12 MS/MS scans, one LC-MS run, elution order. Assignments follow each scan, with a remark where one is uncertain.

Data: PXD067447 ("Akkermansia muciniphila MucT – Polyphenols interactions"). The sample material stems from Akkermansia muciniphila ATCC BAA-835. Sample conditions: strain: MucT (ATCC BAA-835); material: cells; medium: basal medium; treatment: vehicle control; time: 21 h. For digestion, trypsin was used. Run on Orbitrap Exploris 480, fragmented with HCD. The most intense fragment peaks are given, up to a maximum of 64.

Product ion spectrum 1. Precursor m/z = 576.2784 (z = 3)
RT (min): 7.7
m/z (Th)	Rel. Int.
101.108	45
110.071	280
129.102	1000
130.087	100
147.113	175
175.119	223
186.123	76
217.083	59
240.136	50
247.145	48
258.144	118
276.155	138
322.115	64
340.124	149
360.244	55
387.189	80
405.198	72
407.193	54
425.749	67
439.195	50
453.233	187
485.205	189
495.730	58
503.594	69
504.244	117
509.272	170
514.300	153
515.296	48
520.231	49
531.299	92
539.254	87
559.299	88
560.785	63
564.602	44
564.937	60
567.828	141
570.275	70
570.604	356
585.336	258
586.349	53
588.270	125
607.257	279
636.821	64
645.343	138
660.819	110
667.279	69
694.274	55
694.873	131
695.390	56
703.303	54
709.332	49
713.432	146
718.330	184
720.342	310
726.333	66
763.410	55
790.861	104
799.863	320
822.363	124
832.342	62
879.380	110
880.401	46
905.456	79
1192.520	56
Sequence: KYDKDGDGKLSDEEK [secure]
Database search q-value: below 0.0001
Residues whose order the peaks leave open: K4-D5, G6-D7
Labelled peaks: y(1) 147.113, y(2) 276.155, y(3) 405.198, y(4) 520.231, y(5) 607.257, y(6) 720.342, y(8) 905.456, y(8)++ 453.233, y(10)++ 539.254, y(12)++ 660.819, y(13)++ 718.330, y(14)++ 799.863, b(3) 407.193, b(7) 822.363, b(8) 879.380, b(9)++ 504.244, b(10)++ 560.785, b(13)++ 726.333, b(14)++ 790.861, y(1)-H2O 129.102, y(1)-NH3 130.087, y(2)-H2O 258.144, y(3)-H2O 387.189, y(13)-H2O++ 709.332, b(9)-NH3++ 495.730, a(1) 101.108, prec-H2O+++ 570.275, prec-NH3+++ 570.604, GK internal 186.123

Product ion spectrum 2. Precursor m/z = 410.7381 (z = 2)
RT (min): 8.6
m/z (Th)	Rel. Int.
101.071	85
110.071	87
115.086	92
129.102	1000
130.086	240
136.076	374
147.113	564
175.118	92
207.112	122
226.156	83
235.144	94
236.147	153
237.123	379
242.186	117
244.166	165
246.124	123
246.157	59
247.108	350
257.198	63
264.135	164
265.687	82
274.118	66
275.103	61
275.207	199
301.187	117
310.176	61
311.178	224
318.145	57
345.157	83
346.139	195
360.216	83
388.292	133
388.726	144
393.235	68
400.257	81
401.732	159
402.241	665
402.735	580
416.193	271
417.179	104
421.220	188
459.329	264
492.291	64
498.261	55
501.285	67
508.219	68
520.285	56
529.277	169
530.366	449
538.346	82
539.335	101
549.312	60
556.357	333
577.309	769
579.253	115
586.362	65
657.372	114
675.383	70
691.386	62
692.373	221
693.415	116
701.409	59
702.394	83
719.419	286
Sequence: TYRVGPK [secure]
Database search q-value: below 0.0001
Taxon: Akkermansia muciniphila
Residues whose order the peaks leave open: none
Labelled peaks: y(1) 147.113, y(2) 244.166, y(3) 301.187, y(4) 400.257, y(5) 556.357, y(6) 719.419, y(6)++ 360.216, b(3) 421.220, b(4) 520.285, b(5) 577.309, y(1)-H2O 129.102, y(1)-NH3 130.086, y(2)-H2O 226.156, y(5)-NH3 539.335, y(6)-NH3 702.394, b(2)-H2O 247.108, a(2) 237.123, a(4) 492.291, a(5) 549.312, prec-H2O++ 401.732, Y immonium 136.076

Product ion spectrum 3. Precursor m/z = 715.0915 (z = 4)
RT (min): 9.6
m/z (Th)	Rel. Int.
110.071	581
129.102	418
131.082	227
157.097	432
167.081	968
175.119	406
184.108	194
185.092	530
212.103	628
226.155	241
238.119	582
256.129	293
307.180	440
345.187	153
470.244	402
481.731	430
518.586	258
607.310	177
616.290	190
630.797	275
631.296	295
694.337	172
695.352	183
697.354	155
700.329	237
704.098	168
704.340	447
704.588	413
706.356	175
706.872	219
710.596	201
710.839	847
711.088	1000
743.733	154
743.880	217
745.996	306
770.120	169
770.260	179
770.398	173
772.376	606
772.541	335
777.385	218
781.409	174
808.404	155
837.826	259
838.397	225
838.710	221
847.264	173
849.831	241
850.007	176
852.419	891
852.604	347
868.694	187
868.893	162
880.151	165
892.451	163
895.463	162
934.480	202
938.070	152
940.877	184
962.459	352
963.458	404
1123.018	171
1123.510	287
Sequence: TSRPSPKEEYEGNPEREEENRPAR [uncertain]
Labelled peaks: y(1) 175.119, y(5)++ 307.180, y(13)++ 777.385, y(13)+++ 518.586, y(21)+++ 838.397, b(3) 345.187, b(19)++ 1123.018, prec-H2O++++ 710.596, prec-NH3++++ 710.839, prec-NH3++++ M+1 711.088, b(19)++ M+1 1123.510

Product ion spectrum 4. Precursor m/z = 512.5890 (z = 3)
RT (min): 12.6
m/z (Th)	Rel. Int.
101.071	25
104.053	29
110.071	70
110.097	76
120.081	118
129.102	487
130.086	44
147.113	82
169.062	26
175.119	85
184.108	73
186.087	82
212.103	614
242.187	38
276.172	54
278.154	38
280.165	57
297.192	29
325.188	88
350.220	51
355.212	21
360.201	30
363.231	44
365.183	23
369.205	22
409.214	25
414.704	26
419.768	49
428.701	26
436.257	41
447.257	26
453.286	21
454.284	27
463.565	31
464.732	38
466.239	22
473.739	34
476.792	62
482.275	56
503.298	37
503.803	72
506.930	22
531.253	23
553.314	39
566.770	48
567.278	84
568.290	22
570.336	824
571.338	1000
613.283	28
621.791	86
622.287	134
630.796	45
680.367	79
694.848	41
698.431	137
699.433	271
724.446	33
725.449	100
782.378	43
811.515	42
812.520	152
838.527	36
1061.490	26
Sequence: FKQADEHLTTSMK [secure]
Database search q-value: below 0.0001
Taxon: Akkermansia muciniphila
Residues whose order the peaks leave open: none
Labelled peaks: y(1) 147.113, y(2) 278.154, y(3) 365.183, y(4) 466.239, y(5) 567.278, y(6) 680.367, y(7)++ 409.214, y(8)++ 473.739, y(9) 1061.490, y(9)++ 531.253, y(10)++ 566.770, y(11)++ 630.796, y(12)++ 694.848, y(12)+++ 463.565, b(2) 276.172, b(7)++ 428.701, y(1)-H2O 129.102, y(1)-NH3 130.086, y(8)-H2O++ 464.732, y(11)-H2O++ 621.791, y(11)-NH3++ 622.287, Q immonium 101.071, M immonium 104.053, H immonium 110.071, F immonium 120.081

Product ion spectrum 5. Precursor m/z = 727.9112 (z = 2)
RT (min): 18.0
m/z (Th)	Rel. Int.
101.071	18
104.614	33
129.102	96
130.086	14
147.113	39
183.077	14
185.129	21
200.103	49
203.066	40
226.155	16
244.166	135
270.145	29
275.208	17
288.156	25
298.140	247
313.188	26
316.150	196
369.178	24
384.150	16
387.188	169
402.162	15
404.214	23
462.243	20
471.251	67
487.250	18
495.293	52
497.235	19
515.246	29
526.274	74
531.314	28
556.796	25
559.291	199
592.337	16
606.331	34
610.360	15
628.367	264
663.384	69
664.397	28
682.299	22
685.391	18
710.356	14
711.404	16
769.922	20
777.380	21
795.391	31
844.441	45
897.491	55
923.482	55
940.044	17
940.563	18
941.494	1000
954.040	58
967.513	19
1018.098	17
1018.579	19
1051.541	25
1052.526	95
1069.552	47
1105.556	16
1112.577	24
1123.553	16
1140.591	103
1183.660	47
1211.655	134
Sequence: KLEWARGEAAVPK [probable]
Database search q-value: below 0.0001
Taxon: Akkermansia muciniphila
Residues whose order the peaks leave open: K1-A10
Labelled peaks: y(1) 147.113, y(2) 244.166, b(10) 1112.577, b(10)++ 556.796, b(11) 1211.655, b(11)++ 606.331, y(1)-H2O 129.102, y(1)-NH3 130.086, y(2)-H2O 226.155, a(11) 1183.660
Probably mixed in: DSIAQPDTPPSSIK (2+, m/z 728.37): b(2) 203.066, b(3) 316.150, b(4) 387.188, b(5) 515.246, y(5) 531.314, y(6) 628.367, y(8) 844.441, y(9) 941.494, y(10) 1069.552, y(11) 1140.591

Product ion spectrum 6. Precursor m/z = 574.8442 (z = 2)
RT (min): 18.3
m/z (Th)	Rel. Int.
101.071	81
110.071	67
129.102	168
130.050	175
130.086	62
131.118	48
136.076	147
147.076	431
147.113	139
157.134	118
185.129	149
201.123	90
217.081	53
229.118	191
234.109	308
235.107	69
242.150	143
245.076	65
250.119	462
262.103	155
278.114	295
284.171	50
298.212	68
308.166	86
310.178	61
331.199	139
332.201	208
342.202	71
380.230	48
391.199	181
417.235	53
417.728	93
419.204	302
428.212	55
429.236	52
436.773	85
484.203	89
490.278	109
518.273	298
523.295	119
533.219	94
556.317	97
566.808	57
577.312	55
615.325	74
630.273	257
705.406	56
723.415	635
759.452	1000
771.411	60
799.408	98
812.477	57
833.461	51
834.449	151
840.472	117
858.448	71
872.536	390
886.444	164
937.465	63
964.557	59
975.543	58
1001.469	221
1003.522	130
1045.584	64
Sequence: ALIQPGTLAHK [secure]
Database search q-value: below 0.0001
Taxon: Akkermansia muciniphila
Residues whose order the peaks leave open: A1-L2, P5-A9
Labelled peaks: y(1) 147.113, y(2) 284.171, y(7) 723.415, y(9) 964.557, b(2) 185.129, b(3) 298.212, y(1)-H2O 129.102, y(1)-NH3 130.086, y(7)-H2O 705.406, y(8)-H2O 833.461, y(8)-NH3 834.449, y(8)-H2O++ 417.235, y(8)-NH3++ 417.728, a(2) 157.134, Q immonium 101.071, H immonium 110.071
Probably mixed in: DFRVPPSSDQ (2+, m/z 574.27): y(1) 147.076, y(2) 262.103, b(3) 419.204, b(4) 518.273, y(5) 533.219, b(5) 615.325, y(6) 630.273, b(7) 799.408, b(8) 886.444, b(9) 1001.469

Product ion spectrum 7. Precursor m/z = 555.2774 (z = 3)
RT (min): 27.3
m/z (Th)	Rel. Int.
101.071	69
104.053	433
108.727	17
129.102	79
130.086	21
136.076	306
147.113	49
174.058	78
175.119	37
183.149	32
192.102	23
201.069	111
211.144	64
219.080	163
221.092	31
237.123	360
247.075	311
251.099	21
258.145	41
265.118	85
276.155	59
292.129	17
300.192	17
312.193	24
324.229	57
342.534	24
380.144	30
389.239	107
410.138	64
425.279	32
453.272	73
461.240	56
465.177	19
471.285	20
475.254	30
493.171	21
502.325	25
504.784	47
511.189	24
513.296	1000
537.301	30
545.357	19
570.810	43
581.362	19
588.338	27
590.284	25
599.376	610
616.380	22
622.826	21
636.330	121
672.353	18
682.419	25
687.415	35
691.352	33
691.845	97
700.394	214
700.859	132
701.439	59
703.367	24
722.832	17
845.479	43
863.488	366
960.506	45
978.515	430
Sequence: TYQMDPGNIREALR [probable]
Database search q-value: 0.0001
Taxon: Akkermansia muciniphila
Residues whose order the peaks leave open: T1-Y2, P6-L13
Labelled peaks: y(1) 175.119, y(9)++ 513.296, y(10)++ 570.810, y(11)++ 636.330, b(2) 265.118, y(9)-NH3++ 504.784, y(12)-H2O++ 691.352, y(12)-NH3++ 691.845, a(2) 237.123, Q immonium 101.071, M immonium 104.053, Y immonium 136.076

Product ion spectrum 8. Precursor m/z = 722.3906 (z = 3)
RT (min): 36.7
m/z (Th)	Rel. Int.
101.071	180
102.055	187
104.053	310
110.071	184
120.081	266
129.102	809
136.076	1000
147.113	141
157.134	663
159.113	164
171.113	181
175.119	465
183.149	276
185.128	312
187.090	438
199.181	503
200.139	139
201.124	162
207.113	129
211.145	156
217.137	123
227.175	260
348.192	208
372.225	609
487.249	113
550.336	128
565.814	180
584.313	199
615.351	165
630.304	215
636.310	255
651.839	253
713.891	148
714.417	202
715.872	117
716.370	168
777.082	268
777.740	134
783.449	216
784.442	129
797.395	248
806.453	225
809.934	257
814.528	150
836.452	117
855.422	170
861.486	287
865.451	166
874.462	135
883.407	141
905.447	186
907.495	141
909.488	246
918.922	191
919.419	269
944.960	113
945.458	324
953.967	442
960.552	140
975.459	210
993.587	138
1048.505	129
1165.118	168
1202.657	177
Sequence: ALYAQSCLLNQVFVKDPAGK [secure]
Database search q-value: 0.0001
Taxon: Akkermansia muciniphila
Residues whose order the peaks leave open: A1-L2, A4-Q5, S6-L9, N10-Q11, P17-G19
Labelled peaks: y(1) 147.113, y(4) 372.225, y(5) 487.249, y(6) 615.351, y(7) 714.417, y(8) 861.486, y(9) 960.552, y(11) 1202.657, y(15)++ 809.934, y(17)++ 909.488, b(2) 185.128, b(3) 348.192, y(1)-H2O 129.102, y(16)-NH3++ 865.451, a(2) 157.134, Q immonium 101.071, F immonium 120.081, Y immonium 136.076

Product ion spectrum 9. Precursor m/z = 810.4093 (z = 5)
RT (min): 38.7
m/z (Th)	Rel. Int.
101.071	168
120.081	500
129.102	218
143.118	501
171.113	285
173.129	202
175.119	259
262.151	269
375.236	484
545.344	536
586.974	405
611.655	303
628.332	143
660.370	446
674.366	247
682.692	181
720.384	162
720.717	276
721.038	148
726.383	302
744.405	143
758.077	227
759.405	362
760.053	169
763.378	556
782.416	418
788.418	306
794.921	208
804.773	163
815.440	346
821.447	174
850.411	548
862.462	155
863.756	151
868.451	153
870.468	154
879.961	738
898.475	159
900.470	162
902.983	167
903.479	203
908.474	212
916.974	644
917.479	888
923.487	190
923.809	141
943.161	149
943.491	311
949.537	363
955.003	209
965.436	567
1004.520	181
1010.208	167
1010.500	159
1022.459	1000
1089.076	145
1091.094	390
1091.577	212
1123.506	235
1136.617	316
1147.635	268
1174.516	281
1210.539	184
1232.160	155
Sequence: AVTAALAKIAEAEHEKGNPFQVSVFTGASTGDSCDGILSR [probable]
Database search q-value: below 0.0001
Taxon: Akkermansia muciniphila
Residues whose order the peaks leave open: A1-V2, T3-N18, P19-Q21, T26-A28, G36-I37
Labelled peaks: y(1) 175.119, y(2) 262.151, y(3) 375.236, y(5) 545.344, y(6) 660.370, y(7) 763.378, y(8) 850.411, y(9) 965.436, y(10) 1022.459, y(11) 1123.506, y(12) 1210.539, b(2) 171.113, b(18)++ 902.983, b(21)++ 1089.076, b(21)+++ 726.383, b(22)+++ 759.405, b(23)+++ 788.418, b(24)+++ 821.447, b(25)+++ 870.468, a(2) 143.118, Q immonium 101.071, F immonium 120.081, b(18)++ M+1 903.479

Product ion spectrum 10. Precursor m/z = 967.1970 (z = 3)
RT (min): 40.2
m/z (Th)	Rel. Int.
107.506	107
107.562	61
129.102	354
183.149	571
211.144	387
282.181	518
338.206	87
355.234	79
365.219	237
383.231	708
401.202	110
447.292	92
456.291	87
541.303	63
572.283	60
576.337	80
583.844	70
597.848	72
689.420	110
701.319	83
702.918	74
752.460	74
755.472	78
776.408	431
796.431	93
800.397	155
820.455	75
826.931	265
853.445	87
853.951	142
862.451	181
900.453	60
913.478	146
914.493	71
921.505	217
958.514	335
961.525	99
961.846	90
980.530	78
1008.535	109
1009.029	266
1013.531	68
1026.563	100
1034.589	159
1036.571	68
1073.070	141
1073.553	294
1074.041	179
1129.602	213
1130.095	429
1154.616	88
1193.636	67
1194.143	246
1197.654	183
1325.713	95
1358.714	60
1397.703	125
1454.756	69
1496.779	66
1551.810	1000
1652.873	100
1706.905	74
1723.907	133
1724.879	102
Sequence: AIDTLKLEGDEATGAQIVYRAVEAPLR [probable]
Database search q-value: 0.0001
Taxon: Akkermansia muciniphila
Residues whose order the peaks leave open: A1-T4, G9-V18, Y19-R20, A21-E23, A24-R27
Labelled peaks: y(4) 456.291, y(19)++ 1008.535, y(21)++ 1129.602, y(22)++ 1193.636, b(4) 401.202, b(7) 755.472, b(18)++ 913.478, b(20)++ 1073.070, b(14)-NH3 1397.703, prec-NH3+++ 961.525, y(21)++ M+1 1130.095
Probably mixed in: PIATPEQYITMLETAKK (2+, m/z 967.52): b(2) 211.144, b(3) 282.181, b(4) 383.231, y(4) 447.292, y(5) 576.337, y(6) 689.420, b(8) 900.453, y(8) 921.505, b(9) 1013.531, y(9) 1034.589, y(10) 1197.654, y(11) 1325.713, b(12) 1358.714, y(12) 1454.756, y(13) 1551.810, y(15) 1723.907

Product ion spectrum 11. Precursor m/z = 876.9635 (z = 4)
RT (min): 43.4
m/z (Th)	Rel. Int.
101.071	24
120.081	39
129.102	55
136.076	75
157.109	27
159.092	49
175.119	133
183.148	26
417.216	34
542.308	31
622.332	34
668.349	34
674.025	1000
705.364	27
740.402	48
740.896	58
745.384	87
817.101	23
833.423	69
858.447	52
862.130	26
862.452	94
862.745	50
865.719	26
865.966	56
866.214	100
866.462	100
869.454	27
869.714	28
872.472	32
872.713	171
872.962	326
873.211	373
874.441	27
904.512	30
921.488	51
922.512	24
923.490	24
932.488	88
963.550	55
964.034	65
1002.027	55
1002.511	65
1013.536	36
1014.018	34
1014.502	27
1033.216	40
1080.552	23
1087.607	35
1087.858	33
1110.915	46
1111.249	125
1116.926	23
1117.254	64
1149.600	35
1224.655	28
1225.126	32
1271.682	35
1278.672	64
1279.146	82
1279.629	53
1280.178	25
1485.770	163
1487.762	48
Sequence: RVGGATYQVPLEVDPARSESLAMRWIVNYAR [probable]
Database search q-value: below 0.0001
Taxon: Akkermansia muciniphila
Residues whose order the peaks leave open: V2-T6, P10-E12, V13-D14, P15-E19, S20-R24, W25-I26, V27-A30
Labelled peaks: y(1) 175.119, y(5) 622.332, y(7) 921.488, y(12)++ 740.402, y(17)+++ 674.025, y(19)+++ 745.384, y(22)+++ 858.447, y(30)+++ 1116.926, b(6) 542.308, b(7) 705.364, b(8) 833.423, b(8)++ 417.216, b(9) 932.488, b(12) 1271.682, b(14) 1485.770, b(19)++ 1013.536, b(24)+++ 862.130, b(30)+++ 1110.915, y(1)-H2O 157.109, y(17)-NH3++ 1002.027, y(22)-NH3++ 1278.672, b(2)-NH3++ 120.081, prec-H2O++++ 872.472, prec-NH3++++ 872.713, Q immonium 101.071, Y immonium 136.076, W immonium 159.092, prec-NH3++++ M+1 872.962, prec-NH3++++ M+2 873.211, b(30)+++ M+1 1111.249, y(30)+++ M+1 1117.254

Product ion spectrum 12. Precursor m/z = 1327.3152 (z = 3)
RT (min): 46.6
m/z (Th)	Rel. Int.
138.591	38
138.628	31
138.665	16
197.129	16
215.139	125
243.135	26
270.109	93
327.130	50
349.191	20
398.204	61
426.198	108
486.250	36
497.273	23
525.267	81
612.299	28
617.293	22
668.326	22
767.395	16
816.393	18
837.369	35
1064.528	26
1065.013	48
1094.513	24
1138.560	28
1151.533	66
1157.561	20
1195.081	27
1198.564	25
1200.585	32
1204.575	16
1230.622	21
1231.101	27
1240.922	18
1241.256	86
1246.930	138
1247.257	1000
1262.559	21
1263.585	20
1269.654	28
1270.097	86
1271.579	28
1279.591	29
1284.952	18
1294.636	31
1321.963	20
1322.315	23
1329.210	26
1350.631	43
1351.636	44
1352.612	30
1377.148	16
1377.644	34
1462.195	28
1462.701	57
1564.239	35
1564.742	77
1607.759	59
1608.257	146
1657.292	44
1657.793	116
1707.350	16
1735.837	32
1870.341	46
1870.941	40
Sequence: EIPGDGVVSGFGLVDGRPVACAASDFLAQGGSLGYMHAMK [probable]
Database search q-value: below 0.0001
Taxon: Akkermansia muciniphila
Residues whose order the peaks leave open: E1-I2, P3-V7, S9-L27, G31-L33, G34-Y35, A38-K40
Labelled peaks: y(3) 349.191, y(4) 486.250, y(5) 617.293, y(7) 837.369, y(10) 1094.513, y(11) 1151.533, y(12) 1279.591, y(13) 1350.631, b(2) 243.135, b(7) 668.326, b(8) 767.395, y(12)-NH3 1262.559, a(2) 215.139, y(13) M+1 1351.636